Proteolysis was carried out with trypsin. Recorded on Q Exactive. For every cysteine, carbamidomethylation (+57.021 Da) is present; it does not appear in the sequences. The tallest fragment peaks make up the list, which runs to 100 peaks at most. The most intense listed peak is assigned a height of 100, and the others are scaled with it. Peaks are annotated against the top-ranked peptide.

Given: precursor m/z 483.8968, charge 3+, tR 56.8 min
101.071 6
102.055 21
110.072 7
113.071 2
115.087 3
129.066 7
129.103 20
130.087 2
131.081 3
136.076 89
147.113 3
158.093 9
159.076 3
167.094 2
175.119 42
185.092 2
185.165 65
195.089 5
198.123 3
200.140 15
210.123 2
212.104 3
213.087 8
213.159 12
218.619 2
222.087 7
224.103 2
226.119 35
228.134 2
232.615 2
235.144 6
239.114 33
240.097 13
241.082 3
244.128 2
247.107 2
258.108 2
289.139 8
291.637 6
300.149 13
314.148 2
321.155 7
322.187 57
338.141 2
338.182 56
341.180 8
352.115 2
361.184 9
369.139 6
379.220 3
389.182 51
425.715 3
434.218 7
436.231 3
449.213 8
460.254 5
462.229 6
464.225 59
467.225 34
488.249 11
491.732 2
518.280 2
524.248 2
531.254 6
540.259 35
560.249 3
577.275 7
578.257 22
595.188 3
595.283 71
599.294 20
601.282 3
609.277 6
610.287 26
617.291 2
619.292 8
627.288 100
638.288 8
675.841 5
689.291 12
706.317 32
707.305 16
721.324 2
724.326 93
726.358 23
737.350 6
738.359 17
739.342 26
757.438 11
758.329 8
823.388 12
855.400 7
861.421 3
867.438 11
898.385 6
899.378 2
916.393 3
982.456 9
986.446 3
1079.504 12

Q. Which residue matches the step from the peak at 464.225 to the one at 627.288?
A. For a gap of 163.063, the match is tyrosine (Y), with residue mass 163.063.

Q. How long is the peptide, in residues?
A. The peptide is 11 residues long.

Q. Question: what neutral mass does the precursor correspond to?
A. The calculation (m/z − 1.00728) × 3 returns 1448.669 Da.

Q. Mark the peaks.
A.
- b5, 627.288
- y5, 724.326
- immonium Y, 136.076
- y4, 595.283
- b4, 464.225
- y2, 338.182
- int PQY, 389.182
- y1, 175.119
- int PQ, 226.119
- y3, 467.225
- b2, 239.114
- y5-H2O, 706.317
- b6, 726.358
- y4-NH3, 578.257
- immonium E, 102.055
- a5, 599.294
- y5-NH3, 707.305
- int EQ-H2O, 240.097
- y6, 823.388
- int PQYV, 488.249
- y1-NH3, 158.093
- y4-H2O^2+, 289.139
- b10^2+, 638.288
- y3-H2O, 449.213
- y2-NH3, 321.155
- b7, 855.400
- y4-H2O, 577.275
- immonium H, 110.072
- b5-H2O, 609.277
- immonium Q, 101.071
- int PQ-CO, 198.123
- a4, 436.231
- b4^2+, 232.615
- int EQ, 258.108
- int PQYVE, 617.291
- b4-NH3^2+, 224.103
- b5^2+, 314.148

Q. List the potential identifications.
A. THPQYVEQEYR (very strong)

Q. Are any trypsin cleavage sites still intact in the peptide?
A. No missed cleavages.